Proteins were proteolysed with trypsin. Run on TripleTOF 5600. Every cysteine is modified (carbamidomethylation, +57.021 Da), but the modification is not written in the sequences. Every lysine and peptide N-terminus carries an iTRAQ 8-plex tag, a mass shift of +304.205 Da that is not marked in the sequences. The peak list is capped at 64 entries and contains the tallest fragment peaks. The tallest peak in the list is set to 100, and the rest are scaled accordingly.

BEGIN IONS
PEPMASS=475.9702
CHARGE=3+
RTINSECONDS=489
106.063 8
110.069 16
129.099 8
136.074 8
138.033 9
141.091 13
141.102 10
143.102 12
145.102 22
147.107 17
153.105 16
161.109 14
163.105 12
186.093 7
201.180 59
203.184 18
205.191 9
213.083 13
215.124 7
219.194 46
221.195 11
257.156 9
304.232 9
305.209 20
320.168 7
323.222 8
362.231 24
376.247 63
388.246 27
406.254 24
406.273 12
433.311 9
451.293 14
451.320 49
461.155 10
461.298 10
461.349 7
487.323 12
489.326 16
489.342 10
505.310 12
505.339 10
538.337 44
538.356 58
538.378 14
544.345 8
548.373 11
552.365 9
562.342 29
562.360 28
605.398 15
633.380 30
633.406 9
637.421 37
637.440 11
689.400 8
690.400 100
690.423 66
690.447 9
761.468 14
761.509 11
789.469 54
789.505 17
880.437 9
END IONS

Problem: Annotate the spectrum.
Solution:
305.21	intact tag
388.25	y5-H2O 2+
406.25	b1
451.32	y1
487.32	b2-H2O
505.34	b2
538.36	y2
544.35	b3-H2O
562.34	b3
633.38	b4
637.42	y3
690.40	b5
789.47	b6

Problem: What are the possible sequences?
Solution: TVGAGVVSK (confidence 99%)

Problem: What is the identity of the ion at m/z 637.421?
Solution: The annotation at m/z 637.421 is y3, which stands for the last 3 residues (VSK), charge 1+.

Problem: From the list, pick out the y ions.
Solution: y1, y2 and y3.

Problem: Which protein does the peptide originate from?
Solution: Elongation factor Tu (Ahy_B06g080075, A0A444YGW9), residues 443 to 451; number of other genes with the same peptide: 2.

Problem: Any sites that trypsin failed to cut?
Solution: Zero missed sites.